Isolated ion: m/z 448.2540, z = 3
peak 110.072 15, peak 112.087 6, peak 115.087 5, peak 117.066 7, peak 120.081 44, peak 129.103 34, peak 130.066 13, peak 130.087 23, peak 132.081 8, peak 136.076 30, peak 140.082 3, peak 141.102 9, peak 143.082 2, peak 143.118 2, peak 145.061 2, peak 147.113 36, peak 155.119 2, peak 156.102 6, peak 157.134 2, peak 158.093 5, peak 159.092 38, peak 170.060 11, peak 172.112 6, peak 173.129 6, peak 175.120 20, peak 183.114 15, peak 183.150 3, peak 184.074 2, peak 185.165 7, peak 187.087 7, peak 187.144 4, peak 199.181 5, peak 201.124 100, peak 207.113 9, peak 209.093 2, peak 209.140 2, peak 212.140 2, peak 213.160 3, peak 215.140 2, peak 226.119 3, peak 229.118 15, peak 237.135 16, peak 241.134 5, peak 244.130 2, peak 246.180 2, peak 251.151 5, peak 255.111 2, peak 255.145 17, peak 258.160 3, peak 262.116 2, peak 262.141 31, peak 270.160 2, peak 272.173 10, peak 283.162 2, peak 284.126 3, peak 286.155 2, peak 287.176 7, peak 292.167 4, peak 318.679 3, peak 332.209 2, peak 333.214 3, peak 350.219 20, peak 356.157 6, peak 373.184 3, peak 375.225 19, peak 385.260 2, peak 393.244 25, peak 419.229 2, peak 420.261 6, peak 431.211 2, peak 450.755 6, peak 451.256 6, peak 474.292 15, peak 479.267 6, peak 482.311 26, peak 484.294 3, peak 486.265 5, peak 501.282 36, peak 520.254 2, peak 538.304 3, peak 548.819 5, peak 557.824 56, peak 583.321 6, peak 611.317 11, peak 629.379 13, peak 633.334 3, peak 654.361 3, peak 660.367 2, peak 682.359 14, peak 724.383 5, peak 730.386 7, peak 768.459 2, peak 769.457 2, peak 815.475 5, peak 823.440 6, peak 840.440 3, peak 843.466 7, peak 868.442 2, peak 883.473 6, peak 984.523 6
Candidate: DLITDRFPLPR
Certainty: near certain
Modified residues: none; Elemental formula: C61H99N17O17; Theoretical neutral mass: 1341.7405 Da; Precursor error: -0.2 ppm; Backbone bonds with an ion: 9 of 10; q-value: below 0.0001; Source protein: Protein transport protein sec23 (sec23-1, Q9C284); Organism: Neurospora crassa; Neutral mass: 1341.740 Da; Residues the ladder does not order: D1-L2
Explained peaks: 175.12 (y1), 272.17 (y2), 385.26 (y3), 482.31 (y4), 629.38 (y5), 393.24 (y6++), 450.76 (y7++), 501.28 (y8++), 557.82 (y9++), 229.12 (b2), 158.09 (y1-NH3), 255.15 (y2-NH3), 768.46 (y6-NH3), 984.52 (y8-NH3), 548.82 (y9-H2O++), 201.12 (a2), 373.18 (int(TDR)), 486.27 (int(ITDR)), 520.25 (int(TDRF)), 112.09 (immonium R-NH3), 120.08 (immonium F), 451.26 (y7++ 13C)

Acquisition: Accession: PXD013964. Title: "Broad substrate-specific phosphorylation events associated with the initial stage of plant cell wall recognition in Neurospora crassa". The origin of the sample is Neurospora crassa. Conditions of this sample: strain: FGSC 2489; genotype: wild type; medium: Vogel's salts, pre-grown on 2% sucrose; treatment: cellobiose; dose: 0.5%; time: 2 minute. Digestion protease: trypsin. MS used: Q Exactive.